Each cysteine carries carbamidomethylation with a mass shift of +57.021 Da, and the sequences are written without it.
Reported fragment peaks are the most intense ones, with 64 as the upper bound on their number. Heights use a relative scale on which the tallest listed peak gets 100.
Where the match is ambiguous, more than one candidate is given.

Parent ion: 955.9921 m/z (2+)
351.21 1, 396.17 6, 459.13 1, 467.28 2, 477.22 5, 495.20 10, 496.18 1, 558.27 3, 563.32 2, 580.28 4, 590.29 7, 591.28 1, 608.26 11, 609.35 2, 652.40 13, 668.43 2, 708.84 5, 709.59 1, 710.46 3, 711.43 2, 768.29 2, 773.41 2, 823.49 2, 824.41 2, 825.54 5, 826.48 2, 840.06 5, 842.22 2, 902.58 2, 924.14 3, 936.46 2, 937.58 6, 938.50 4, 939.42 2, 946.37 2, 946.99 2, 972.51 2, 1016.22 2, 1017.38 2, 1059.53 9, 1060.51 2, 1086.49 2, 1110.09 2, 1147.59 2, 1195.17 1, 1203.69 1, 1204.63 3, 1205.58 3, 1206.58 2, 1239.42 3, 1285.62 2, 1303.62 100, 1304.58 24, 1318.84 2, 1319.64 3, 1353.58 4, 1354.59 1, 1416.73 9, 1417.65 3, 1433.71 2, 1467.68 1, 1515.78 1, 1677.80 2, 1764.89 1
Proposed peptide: TMYVIPFSM[+15.9949]GPIGGPLSK
Assignment confidence: 0.99
Molecular formula: C88H139N19O24S2; Monoisotopic mass: 1909.9682 Da; Matched intensity: 77%; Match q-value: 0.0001; Observed mass: 1909.970 Da
Annotated peaks: 396.17 (b3) | 467.28 (a4) | 477.22 (b4-H2O) | 495.20 (b4) | 496.18 (b4 iso1) | 558.27 (y6) | 580.28 (a5) | 590.29 (b5-H2O) | 591.28 (b5-H2O iso1) | 608.26 (b5) | 609.35 (b5 iso1) | 652.40 (y13^2+) | 708.84 (y14^2+) | 768.29 (y8) | 824.41 (a7) | 825.54 (y9) | 826.48 (y9 iso1) | 840.06 (y16^2+) | 1059.53 (y11) | 1060.51 (y11 iso1) | 1086.49 (b9) | 1285.62 (y13-H2O) | 1303.62 (y13) | 1304.58 (y13 iso1) | 1353.58 (b12) | 1354.59 (b12 iso1) | 1416.73 (y14) | 1417.65 (y14 iso1) | 1467.68 (b14) | 1677.80 (b16) | 1764.89 (b17)

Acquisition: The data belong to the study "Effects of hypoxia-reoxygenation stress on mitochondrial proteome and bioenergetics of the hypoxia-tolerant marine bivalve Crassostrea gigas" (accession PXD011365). Biological source: Magallana gigas. Sample conditions: material: gill mitochondria; extract: phosphoprotein-enriched mitochondrial proteins. The enzyme used for digestion was trypsin. MS/MS fragmentation: CID. Low-resolution MS/MS; allow 0.5 m/z on fragment masses.